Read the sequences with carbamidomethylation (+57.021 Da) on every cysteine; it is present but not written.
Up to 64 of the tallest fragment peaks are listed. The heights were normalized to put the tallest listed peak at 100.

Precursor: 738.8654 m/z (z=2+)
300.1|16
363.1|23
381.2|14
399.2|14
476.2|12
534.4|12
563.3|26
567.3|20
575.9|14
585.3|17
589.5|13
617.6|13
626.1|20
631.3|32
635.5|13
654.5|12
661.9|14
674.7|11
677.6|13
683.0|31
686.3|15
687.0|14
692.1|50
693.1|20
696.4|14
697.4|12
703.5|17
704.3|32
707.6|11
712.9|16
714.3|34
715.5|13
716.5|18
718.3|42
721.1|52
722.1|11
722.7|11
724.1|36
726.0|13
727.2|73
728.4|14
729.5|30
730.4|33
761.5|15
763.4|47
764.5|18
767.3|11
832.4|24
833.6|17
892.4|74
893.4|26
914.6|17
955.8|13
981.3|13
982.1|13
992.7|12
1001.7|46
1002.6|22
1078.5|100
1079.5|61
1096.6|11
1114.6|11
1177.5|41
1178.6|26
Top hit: EAVVWEAESLSEK
How sure: confident
Formula: C65H101N15O24 | Precursor error: +1.3 ppm | Cleavages seen: 7 of 12 | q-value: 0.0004 | Measured neutral mass: 1475.716 Da | Order not shown by the fragments: E1-V3, A7-E8, S11-K13
Labelled peaks: b3 300.1 | y3 363.1 | b4-H2O 381.2 | b4 399.2 | y4 476.2 | y5 563.3 | b5-H2O 567.3 | b5 585.3 | a6 686.3 | b6-H2O 696.4 | b6 714.3 | y7 763.4 | y7 M+1 764.5 | b7-H2O 767.3 | y8 892.4 | y8 M+1 893.4 | y9 1078.5 | y9 M+1 1079.5 | b10 1114.6 | y10 1177.5 | y10 M+1 1178.6

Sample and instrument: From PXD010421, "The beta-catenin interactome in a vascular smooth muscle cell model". Organism: Rattus norvegicus. NP-40 lysates immunoprecipitated with anti-beta-catenin or rabbit serum on agarose beads, ammonium hydroxide elution, DTT/iodoacetamide, trypsin digestion; nanoLC C18 60 min gradient, Orbitrap Elite, CID MS/MS in ion trap. Experimental condition: strain: A10 (ATCC CRL-1476); material: aortic vascular smooth muscle cells; medium: high glucose DMEM with 10% fetal bovine serum; treatment: rabbit serum control pull-down; extract: immunoprecipitate eluate. Proteolysis was carried out with trypsin. Mass spectrometer LTQ Orbitrap Elite, fragmentation CID. MS2 resolution: low (0.5 m/z tolerance).